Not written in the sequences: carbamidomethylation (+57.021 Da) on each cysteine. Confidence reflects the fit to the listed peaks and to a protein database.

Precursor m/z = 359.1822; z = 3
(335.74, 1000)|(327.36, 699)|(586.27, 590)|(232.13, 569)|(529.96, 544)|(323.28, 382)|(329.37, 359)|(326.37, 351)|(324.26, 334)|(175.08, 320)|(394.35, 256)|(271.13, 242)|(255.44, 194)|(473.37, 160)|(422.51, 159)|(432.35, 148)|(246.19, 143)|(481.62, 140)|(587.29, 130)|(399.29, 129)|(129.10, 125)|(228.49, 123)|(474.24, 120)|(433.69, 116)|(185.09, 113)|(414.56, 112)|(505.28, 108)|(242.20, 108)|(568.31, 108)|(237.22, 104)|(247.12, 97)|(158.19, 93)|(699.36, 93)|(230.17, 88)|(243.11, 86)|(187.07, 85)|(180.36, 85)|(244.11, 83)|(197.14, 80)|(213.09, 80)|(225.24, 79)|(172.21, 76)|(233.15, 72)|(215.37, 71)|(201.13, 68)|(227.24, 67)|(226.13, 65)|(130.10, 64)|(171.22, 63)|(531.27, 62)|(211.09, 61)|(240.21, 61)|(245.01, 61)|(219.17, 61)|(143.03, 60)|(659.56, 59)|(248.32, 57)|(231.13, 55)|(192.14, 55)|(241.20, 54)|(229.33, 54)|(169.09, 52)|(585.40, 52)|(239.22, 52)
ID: QCKEGLQGR
How sure: very strong, 99%
Mods: only the fixed ones
Bonds covered: 4 of 8
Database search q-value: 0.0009
Precursor neutral mass: 1074.525 Da
Stretches of unproven order: Q1-C2, K3-G5, L6-Q7
Identified fragments: 232.13 = y(2), 175.08 = y(1), 394.35 = y(7)²⁺, 271.13 = b(2)-H2O, 473.37 = y(4), 237.22 = y(4)²⁺

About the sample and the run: In terms of species, the sample is from Arabidopsis thaliana. Enzyme used for proteolysis: trypsin. Spectra from LTQ Orbitrap Velos. Fragments were measured at unit resolution, so match them within 0.5 m/z.